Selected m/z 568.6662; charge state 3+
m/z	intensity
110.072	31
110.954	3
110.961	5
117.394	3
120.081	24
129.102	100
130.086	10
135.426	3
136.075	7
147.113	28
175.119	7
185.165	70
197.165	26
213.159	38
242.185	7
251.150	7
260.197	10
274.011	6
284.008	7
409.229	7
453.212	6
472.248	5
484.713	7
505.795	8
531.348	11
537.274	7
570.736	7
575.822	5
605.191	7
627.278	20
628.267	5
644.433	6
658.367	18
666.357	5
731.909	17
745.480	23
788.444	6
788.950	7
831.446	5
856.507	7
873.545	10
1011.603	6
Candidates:
1) KIFSFAHQTISALIK: high
Protein's organism: Homo sapiens; Neutral mass: 1702.977 Da
What each peak is:
110.072	31	Imm-H
110.954	3	unknown
110.961	5	unknown
117.394	3	unknown
120.081	24	Imm-F
129.102	100	y1-H2O
130.086	10	y1-NH3
135.426	3	unknown
136.075	7	unknown
147.113	28	y1
175.119	7	unknown
185.165	70	unknown
197.165	26	unknown
213.159	38	unknown
242.185	7	b2
251.150	7	unknown
260.197	10	y2
274.011	6	unknown
284.008	7	unknown
409.229	7	unknown
453.212	6	internal FSFA
472.248	5	unknown
484.713	7	unknown
505.795	8	y9^2+
531.348	11	y5
537.274	7	unknown
570.736	7	unknown
575.822	5	unknown
605.191	7	unknown
627.278	20	unknown
628.267	5	unknown
644.433	6	y6
658.367	18	y12^2+
666.357	5	b12^2+
731.909	17	y13^2+
745.480	23	y7
788.444	6	y14^2+
788.950	7	y14^2+ isotope
831.446	5	b7
856.507	7	y8-NH3
873.545	10	y8
1011.603	6	unknown

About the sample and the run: Organism: Homo sapiens. Fragmentation was carried out by HCD.